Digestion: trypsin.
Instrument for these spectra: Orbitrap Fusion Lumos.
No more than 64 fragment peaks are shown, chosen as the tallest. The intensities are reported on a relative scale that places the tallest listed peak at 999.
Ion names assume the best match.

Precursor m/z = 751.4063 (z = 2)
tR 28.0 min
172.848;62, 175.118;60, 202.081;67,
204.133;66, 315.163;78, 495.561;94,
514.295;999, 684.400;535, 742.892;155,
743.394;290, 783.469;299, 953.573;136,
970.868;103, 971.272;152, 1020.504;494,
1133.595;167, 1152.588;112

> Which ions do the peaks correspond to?
514.30	y5
684.40	y7
783.47	y8
742.89	precursor-NH3++
953.57	y10
315.16	b3
202.08	b2
204.13	y2

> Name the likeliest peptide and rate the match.
NSLSM(ox)GLVGLPNVGK - 99%

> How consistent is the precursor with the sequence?
The theoretical value, m/z 751.4058, yields a relative error of +0.7 ppm.

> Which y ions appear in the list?
y2, y5, y7, y8 and y10.